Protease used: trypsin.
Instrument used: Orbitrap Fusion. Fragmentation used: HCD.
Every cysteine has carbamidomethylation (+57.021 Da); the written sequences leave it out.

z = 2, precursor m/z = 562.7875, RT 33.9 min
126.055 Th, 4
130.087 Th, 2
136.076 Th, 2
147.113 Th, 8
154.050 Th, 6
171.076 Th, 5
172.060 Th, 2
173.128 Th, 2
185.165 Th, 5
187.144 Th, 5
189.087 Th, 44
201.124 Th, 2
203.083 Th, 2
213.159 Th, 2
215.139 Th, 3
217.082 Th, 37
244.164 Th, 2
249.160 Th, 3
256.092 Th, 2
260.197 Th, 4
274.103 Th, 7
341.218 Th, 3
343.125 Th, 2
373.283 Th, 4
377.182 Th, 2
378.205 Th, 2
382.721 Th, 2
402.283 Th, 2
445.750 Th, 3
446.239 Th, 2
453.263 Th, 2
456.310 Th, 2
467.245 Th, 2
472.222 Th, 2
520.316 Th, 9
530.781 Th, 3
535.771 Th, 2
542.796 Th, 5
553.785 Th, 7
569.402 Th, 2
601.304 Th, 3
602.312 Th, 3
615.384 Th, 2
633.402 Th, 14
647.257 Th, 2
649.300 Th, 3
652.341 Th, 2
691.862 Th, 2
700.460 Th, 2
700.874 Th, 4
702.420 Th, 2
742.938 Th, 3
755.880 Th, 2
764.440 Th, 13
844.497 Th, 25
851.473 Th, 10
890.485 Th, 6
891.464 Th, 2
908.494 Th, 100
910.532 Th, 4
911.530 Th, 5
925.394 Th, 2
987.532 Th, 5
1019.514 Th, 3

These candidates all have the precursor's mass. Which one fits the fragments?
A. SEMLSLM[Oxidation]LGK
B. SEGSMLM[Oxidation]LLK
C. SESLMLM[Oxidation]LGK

B, i.e. SEGSMLM[Oxidation]LLK. Totals of matched b and y ions: 3 for A, 11 for B and 3 for C.

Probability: 0.99
Fragment matches:
130.087: y1-NH3+
147.113: y1+
189.087: a2+
217.082: b2+
256.092: b3-H2O+
260.197: y2+
274.103: b3+
343.125: b4-H2O+
373.283: y3+
382.721: y6++
445.750: y8-H2O++
446.239: y8-NH3++
520.316: y4+
553.785: precursor-H2O++
569.402: y5-CH4SO+
633.402: y5+
764.440: y6+
844.497: y8-CH4SO+
851.473: y7+
890.485: y8-H2O+
891.464: y8-NH3+
908.494: y8+